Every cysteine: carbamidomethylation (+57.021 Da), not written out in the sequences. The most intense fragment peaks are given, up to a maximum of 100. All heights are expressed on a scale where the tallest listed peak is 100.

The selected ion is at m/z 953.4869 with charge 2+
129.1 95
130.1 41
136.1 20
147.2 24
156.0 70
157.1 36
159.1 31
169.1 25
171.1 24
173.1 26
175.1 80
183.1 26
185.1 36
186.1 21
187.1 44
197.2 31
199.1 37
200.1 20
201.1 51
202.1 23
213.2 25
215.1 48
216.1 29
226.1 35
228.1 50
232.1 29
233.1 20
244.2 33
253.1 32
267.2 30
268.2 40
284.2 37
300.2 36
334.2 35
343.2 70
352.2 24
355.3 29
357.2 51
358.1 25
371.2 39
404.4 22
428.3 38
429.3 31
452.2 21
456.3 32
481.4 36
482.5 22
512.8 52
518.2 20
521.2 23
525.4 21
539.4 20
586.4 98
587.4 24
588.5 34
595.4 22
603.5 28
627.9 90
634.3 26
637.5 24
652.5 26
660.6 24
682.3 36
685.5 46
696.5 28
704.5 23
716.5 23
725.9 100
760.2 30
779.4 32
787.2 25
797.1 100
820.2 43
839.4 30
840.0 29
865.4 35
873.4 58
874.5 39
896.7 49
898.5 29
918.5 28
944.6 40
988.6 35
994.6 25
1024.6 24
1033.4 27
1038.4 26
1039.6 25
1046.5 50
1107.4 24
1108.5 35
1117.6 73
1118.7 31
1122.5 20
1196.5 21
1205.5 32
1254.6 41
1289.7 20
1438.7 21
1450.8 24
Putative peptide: DLGGLPVHEDSSIPAGSVR [99%]
Mods: none
Elemental formula: C81H132N24O29
Error: +0.0 ppm
Bond coverage: 9 of 18
Stretches of unproven order: D1-L2, P6-V7, S11-I13, P14-V18
Annotation: 725.9 [y14^2+], 586.4 [y6], 627.9 [y12^2+], 175.1 [y1], 1117.6 [y11], 343.2 [b4], 873.4 [y9], 201.1 [a2], 1254.6 [y12], 268.2 [b3-H2O], 944.6 [parent-H2O^2+], 874.5 [y9 13C], 428.3 [a5 or y9-H2O^2+], 988.6 [y10], 456.3 [b5], 1118.7 [y11 13C], 839.4 [y17^2+], 918.5 [b9], 1033.4 [b10], 634.3 [b7-H2O], 652.5 [b7], 587.4 [y6 13C], 1450.8 [y14]

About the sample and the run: This one is from Mycolicibacterium smegmatis. Conditions of this sample: material: whole cells; medium: Middlebrook 7H9; time: mid-exponential phase (OD600 0.8); genotype: nagA deletion mutant. Cleavage enzyme: trypsin. Which instrument? Orbitrap Fusion. Fragment m/z values are accurate only to about 0.5.